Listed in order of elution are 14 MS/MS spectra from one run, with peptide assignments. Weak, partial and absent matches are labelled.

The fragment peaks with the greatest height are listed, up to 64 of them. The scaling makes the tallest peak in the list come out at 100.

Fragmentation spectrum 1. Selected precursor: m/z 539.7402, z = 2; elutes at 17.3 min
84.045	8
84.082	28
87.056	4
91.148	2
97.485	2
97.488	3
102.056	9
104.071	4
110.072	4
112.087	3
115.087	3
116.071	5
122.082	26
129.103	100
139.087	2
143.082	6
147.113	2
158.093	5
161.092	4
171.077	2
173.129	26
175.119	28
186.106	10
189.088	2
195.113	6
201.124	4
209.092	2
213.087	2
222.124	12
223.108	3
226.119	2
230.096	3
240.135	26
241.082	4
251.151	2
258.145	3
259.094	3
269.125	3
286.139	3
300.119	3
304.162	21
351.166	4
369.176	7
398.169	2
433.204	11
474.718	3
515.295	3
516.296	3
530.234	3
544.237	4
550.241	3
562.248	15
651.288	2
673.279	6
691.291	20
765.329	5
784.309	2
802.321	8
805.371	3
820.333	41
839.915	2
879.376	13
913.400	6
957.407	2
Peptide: EKEEEEER with an M+1 precursor
Confidence in the match: 99%
Molecular formula: C42H68N12O21; Backbone bonds with an ion: 7 of 7; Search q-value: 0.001
Labelled peaks: 84.045 (Imm-E-H2O); 84.082 (Imm-K-NH3); 102.056 (a1); 112.087 (Imm-R-NH3); 158.093 (y1-NH3); 175.119 (y1); 240.135 (b2-H2O); 258.145 (b2); 304.162 (y2); 369.176 (b3-H2O); 433.204 (y3); 474.718 (y7(2+)); 530.234 (precursor-H2O(2+)); 544.237 (y4-H2O); 562.248 (y4); 673.279 (y5-H2O); 691.291 (y5); 802.321 (y6-H2O); 820.333 (y6)

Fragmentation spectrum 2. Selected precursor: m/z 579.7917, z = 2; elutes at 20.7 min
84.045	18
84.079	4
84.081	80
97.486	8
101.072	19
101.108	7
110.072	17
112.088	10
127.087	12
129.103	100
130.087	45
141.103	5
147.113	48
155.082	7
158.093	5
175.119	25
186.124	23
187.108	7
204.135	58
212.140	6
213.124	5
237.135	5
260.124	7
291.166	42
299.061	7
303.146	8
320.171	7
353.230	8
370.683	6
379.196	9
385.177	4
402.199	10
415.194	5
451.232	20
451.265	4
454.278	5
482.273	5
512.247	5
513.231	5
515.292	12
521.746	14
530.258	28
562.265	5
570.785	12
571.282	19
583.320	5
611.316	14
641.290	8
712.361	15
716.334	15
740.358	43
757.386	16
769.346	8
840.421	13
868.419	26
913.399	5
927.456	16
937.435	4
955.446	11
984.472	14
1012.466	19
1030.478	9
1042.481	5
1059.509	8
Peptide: not identified

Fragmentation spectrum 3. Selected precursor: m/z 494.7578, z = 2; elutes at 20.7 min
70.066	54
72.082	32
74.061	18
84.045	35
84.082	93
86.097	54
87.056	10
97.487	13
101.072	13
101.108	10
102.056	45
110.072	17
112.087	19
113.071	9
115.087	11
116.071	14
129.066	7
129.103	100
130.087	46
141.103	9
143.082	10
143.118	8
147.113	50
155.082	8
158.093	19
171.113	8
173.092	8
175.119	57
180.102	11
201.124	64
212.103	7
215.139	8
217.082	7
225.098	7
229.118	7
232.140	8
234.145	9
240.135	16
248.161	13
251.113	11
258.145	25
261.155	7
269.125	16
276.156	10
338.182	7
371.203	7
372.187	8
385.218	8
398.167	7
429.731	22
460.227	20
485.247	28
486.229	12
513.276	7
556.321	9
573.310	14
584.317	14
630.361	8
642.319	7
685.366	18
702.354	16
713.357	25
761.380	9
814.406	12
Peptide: EREINNGR with an M+1 precursor
Confidence in the match: 90%
Molecular formula: C38H66N16O15; Backbone bonds with an ion: 7 of 7; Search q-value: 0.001
Labelled peaks: 84.045 (Imm-E-H2O); 86.097 (Imm-L/I); 87.056 (Imm-N); 102.056 (a1); 112.087 (Imm-R-NH3); 158.093 (y1-NH3); 175.119 (y1); 232.140 (y2); 269.125 (b2-NH3); 398.167 (b3-NH3); 429.731 (y7(2+)); 460.227 (y4); 485.247 (precursor-H2O(2+)); 513.276 (int(REIN)); 573.310 (y5); 642.319 (b5); 702.354 (y6)

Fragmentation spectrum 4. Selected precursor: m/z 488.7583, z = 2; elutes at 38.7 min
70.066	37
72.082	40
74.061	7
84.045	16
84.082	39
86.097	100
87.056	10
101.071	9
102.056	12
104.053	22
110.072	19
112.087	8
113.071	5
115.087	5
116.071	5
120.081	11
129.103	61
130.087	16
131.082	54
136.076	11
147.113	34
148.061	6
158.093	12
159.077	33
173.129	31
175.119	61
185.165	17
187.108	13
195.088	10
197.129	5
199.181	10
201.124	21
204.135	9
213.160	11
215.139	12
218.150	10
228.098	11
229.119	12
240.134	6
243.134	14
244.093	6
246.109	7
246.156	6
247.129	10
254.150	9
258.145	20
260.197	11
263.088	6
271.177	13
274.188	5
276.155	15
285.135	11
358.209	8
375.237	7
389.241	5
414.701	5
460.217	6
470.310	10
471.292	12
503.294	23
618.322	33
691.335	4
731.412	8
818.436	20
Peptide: SASLDQTVR
Confidence in the match: 99%
Molecular formula: C39H69N13O16; Backbone bonds with an ion: 7 of 8; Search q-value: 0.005
Labelled peaks: 72.082 (Imm-V); 74.061 (Imm-T); 84.045 (Imm-Q-NH3); 86.097 (Imm-L/I); 101.071 (Imm-Q); 112.087 (Imm-R-NH3); 131.082 (a2); 158.093 (y1-NH3); 159.077 (b2); 175.119 (y1); 228.098 (b3-H2O); 246.109 (b3); 274.188 (y2); 358.209 (y3-NH3); 375.237 (y3); 503.294 (y4); 618.322 (y5); 731.412 (y6); 818.436 (y7)

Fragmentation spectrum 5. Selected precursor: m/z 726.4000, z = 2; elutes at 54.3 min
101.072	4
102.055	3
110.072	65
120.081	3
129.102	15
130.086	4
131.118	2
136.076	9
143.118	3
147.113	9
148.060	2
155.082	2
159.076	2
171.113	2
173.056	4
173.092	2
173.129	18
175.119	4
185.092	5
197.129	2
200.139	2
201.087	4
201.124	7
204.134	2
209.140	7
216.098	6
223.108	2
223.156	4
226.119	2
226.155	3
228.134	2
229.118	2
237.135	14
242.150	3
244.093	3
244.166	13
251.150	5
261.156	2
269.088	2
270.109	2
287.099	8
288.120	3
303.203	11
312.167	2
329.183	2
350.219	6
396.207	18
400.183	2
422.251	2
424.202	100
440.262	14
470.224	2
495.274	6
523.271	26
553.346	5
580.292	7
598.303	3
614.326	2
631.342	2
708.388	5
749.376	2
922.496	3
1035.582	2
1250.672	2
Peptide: TVSQLYKEQLNK with an M+1 precursor
Confidence in the match: 70%
Lower-ranked matches: anything else (30%)
Labelled peaks: 101.072 (Imm-Q); 102.055 (Imm-E); 129.102 (y1-H2O); 130.086 (y1-NH3); 136.076 (Imm-Y); 147.113 (y1); 173.129 (a2); 201.124 (b2); 261.156 (y2); 631.342 (y5); 922.496 (y7); 1035.582 (y8); 1250.672 (y10)

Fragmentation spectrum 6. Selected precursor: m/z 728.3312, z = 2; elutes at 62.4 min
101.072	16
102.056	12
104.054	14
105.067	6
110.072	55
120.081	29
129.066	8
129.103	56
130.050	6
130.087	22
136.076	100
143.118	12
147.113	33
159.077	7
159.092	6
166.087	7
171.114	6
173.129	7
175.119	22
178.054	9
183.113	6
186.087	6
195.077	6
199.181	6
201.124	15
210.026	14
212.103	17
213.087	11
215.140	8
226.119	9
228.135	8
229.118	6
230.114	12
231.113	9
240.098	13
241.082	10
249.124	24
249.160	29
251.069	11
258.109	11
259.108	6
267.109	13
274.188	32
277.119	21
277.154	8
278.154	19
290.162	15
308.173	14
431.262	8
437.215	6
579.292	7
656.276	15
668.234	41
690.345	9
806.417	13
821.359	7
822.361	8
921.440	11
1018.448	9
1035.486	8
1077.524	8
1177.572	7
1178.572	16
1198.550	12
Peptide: QEYNDNLRQEF
Confidence in the match: 95%
Molecular formula: C62H90N18O23; Backbone bonds with an ion: 6 of 10; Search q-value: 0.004
Labelled peaks: 101.072 (a1); 102.056 (Imm-E); 120.081 (Imm-F); 136.076 (Imm-Y); 166.087 (y1); 230.114 (a2); 240.098 (b2-H2O); 241.082 (b2-NH3); 258.109 (b2); 277.119 (y2-H2O); 579.292 (y4); 806.417 (y6); 921.440 (y7); 1035.486 (y8); 1198.550 (y9)

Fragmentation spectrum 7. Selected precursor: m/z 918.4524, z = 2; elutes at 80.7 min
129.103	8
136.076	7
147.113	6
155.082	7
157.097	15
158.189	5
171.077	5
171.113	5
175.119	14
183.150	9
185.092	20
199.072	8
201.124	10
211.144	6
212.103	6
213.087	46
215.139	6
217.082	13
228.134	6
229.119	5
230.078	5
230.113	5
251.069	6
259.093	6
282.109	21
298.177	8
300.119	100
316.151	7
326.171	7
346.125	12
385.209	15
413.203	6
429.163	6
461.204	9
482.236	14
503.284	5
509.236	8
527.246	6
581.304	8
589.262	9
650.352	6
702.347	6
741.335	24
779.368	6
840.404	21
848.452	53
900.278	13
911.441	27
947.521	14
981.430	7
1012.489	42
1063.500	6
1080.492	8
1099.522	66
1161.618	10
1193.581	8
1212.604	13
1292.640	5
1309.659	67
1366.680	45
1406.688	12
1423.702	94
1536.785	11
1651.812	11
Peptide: ETSEEVDVVPTFDQLK
Confidence in the match: 90%
Molecular formula: C80H126N18O31; Backbone bonds with an ion: 6 of 15; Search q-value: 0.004
Labelled peaks: 129.103 (y1-H2O); 147.113 (y1); 213.087 (b2-H2O); 298.177 (int(VPT)); 300.119 (b3-H2O); 346.125 (int(SEE)); 429.163 (b4-H2O); 461.204 (int(PTFD)); 503.284 (y4); 589.262 (int(PTFDQ)); 650.352 (y5); 702.347 (int(PTFDQL)); 848.452 (y7); 947.521 (y8); 1161.618 (y10)

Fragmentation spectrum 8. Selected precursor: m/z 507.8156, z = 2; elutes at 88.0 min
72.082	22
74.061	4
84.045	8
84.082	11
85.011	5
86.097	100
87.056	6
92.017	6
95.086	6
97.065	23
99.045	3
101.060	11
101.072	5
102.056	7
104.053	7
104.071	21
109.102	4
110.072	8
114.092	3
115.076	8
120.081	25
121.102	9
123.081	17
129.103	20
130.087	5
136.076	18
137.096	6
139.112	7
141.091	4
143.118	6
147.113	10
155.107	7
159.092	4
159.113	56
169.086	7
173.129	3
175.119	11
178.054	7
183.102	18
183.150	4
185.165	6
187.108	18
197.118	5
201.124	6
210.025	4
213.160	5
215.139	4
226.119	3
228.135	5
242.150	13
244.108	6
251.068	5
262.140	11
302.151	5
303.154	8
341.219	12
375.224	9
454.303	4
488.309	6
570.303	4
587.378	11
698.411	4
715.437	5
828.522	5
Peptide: SVIQVLIDK
Confidence in the match: 99%
Molecular formula: C46H83N11O14; Backbone bonds with an ion: 7 of 8; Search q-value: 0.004
Labelled peaks: 72.082 (Imm-V); 84.045 (Imm-Q-NH3); 84.082 (Imm-K-NH3); 86.097 (Imm-L/I); 101.072 (Imm-Q); 129.103 (y1-H2O); 130.087 (y1-NH3); 147.113 (y1); 159.113 (a2); 187.108 (b2); 262.140 (y2); 341.219 (int(VIQ)); 375.224 (y3); 454.303 (int(IQVL)); 488.309 (y4); 587.378 (y5); 698.411 (y6-NH3); 715.437 (y6); 828.522 (y7)

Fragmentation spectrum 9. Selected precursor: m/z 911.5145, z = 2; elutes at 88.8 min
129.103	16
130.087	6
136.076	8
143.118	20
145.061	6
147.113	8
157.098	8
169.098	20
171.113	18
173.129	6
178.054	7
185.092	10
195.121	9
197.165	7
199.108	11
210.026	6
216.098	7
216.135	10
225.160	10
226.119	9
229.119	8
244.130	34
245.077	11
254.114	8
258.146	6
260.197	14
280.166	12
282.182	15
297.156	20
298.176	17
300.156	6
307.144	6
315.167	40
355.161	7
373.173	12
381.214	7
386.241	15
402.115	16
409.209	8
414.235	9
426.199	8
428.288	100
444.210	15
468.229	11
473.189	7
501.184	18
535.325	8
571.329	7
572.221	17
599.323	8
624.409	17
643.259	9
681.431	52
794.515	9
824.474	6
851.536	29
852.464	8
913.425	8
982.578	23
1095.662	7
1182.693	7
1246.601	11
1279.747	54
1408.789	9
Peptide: AVSGVEPSIMGIGPVPAIK
Confidence in the match: 99%
Molecular formula: C82H140N20O24S; Backbone bonds with an ion: 15 of 18; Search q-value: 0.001
Labelled peaks: 129.103 (y1-H2O); 130.087 (y1-NH3); 143.118 (a2); 145.061 (int(SG)); 147.113 (y1); 157.098 (int(GV)); 169.098 (int(PA)); 171.113 (b2); 185.092 (int(PS)); 226.119 (int(VSG-H2O)); 229.119 (int(VE)); 244.130 (int(VSG)); 258.146 (b3); 260.197 (y2); 280.166 (int(PSI-H2O)); 282.182 (int(PAI)); 297.156 (b4-H2O); 298.176 (int(PSI)); 315.167 (b4); 373.173 (int(SGVE)); 386.241 (a5); 414.235 (b5); 428.288 (y4); 599.323 (int(PSIMGI)); 624.409 (y6); 681.431 (y7); 794.515 (y8); 851.536 (y9); 982.578 (y10); 1095.662 (y11); 1182.693 (y12); 1279.747 (y13); 1408.789 (y14)

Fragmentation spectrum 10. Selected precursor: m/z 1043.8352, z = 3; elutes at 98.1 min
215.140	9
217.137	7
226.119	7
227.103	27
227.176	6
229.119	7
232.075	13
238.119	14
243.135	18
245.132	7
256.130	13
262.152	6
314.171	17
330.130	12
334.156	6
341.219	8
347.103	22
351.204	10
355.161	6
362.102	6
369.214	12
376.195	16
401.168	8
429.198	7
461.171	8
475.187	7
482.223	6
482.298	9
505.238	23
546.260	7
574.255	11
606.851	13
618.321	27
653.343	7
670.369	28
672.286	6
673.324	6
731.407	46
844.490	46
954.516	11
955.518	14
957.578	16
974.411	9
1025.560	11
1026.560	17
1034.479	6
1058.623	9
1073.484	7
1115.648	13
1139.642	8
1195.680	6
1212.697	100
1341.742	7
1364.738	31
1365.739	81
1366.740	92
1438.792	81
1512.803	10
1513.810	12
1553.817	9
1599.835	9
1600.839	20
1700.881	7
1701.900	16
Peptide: LMN[+0.9840]DVVGEEVEAAC[+57.0215]ADPEPGTVILLENSR with an M+1 precursor
Confidence in the match: 90%
Molecular formula: C131H214N34O50S2; Backbone bonds with an ion: 10 of 28
Labelled peaks: 217.137 (a2); 245.132 (b2); 262.152 (y2); 376.195 (y3); 475.187 (b4); 505.238 (y4); 546.260 (a5); 574.255 (b5); 618.321 (y5); 673.324 (b6); 731.407 (y6); 844.490 (y7)

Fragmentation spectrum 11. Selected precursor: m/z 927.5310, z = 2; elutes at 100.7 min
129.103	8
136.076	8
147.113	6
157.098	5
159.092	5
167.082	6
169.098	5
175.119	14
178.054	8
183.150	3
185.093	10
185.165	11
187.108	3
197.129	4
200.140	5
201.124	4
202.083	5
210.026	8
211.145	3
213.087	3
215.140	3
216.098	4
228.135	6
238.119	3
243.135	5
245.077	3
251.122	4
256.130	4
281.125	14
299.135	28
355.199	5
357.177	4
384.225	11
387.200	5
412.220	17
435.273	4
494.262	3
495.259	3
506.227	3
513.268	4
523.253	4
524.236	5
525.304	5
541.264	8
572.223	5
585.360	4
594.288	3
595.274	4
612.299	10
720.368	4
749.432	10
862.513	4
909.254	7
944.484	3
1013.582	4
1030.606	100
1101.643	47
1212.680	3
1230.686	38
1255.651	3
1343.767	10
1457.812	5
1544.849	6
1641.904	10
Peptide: unknown

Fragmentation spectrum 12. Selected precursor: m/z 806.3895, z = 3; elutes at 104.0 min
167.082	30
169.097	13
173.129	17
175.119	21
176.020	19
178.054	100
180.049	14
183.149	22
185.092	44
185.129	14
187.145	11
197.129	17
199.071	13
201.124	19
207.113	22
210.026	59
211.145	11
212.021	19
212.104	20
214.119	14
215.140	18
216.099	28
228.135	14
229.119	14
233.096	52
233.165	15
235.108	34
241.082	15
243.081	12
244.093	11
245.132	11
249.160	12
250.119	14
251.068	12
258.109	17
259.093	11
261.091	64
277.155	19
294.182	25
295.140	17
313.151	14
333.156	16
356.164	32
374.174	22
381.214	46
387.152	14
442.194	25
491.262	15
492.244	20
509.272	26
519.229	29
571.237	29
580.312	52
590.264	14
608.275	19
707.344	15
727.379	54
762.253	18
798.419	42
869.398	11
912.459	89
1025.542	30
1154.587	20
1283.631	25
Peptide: EMLYALNPSQDEINAFAQSFK with an M+1 precursor
Confidence in the match: 85%
Lower-ranked matches: EMLYALN[+0.9840]PSQDEINAFAQSFK (10%)
Molecular formula: C108H162N26O35S; Backbone bonds with an ion: 12 of 20; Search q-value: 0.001
Labelled peaks (top candidate): 167.082 (int(PS-H2O)); 185.092 (int(PS)); 185.129 (int(AL)); 207.113 (int(YA-CO)); 212.104 (int(NP)); 216.099 (int(SQ)); 228.135 (int(LN)); 233.096 (a2); 235.108 (int(YA)); 243.081 (b2-H2O); 244.093 (int(QD)); 245.132 (int(ML)); 261.091 (b2); 277.155 (y2-NH3); 294.182 (y2); 295.140 (int(PSQ-H2O)); 313.151 (int(PSQ)); 333.156 (int(NAF)); 356.164 (b3-H2O); 374.174 (b3); 381.214 (y3); 491.262 (y4-H2O); 492.244 (y4-NH3); 509.272 (y4); 519.229 (b4-H2O); 580.312 (y5); 590.264 (b5-H2O); 608.275 (b5); 727.379 (y6); 798.419 (y7); 912.459 (y8); 1025.542 (y9); 1154.587 (y10)

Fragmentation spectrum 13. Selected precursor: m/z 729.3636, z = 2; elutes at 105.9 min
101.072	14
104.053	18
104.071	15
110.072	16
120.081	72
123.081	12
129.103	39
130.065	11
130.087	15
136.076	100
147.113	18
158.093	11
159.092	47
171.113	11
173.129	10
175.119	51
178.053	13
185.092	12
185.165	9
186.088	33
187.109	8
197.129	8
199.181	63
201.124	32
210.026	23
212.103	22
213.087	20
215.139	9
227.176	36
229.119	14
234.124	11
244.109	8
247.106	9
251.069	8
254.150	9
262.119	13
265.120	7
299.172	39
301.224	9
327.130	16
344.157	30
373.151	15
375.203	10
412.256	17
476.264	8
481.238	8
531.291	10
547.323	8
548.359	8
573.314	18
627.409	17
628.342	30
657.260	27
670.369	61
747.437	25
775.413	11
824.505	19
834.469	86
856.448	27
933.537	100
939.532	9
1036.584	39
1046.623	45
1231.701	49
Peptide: WGELDWPPPFGR with an M+1 precursor
Confidence in the match: 90%
Molecular formula: C71H93N17O17; Backbone bonds with an ion: 7 of 11; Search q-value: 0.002
Labelled peaks: 120.081 (Imm-F); 158.093 (y1-NH3); 159.092 (Imm-W); 175.119 (y1); 244.109 (b2); 373.151 (b3); 476.264 (y4); 573.314 (y5); 670.369 (y6); 856.448 (y7)

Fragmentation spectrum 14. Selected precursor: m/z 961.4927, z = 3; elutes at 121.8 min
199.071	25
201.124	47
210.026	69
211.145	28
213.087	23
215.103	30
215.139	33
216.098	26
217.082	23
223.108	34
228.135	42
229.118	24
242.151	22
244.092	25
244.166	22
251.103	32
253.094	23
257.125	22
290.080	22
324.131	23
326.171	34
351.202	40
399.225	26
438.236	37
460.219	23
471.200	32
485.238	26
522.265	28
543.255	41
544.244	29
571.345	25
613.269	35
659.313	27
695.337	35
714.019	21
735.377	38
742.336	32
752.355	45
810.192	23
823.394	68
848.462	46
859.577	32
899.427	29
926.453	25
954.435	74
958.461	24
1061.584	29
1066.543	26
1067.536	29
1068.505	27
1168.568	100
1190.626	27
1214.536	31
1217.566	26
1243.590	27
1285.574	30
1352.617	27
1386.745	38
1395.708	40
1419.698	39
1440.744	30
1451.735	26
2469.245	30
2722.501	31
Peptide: ASNTAEVHFDNVPIPVENVLGGVGNGFK with an M+1 precursor
Confidence in the match: 90%
Molecular formula: C128H197N35O41; Backbone bonds with an ion: 8 of 27; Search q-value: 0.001
Labelled peaks: 351.202 (y3); 522.265 (y5); 735.377 (y8); 848.462 (y9); 1061.584 (y11); 1190.626 (y12); 1285.574 (b12); 1386.745 (y14)

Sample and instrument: Recorded for this sample: organism: Montipora capitata; material: coral tissue and skeletal matrix. The sample was digested using trypsin. Which instrument and fragmentation? Q Exactive and HCD.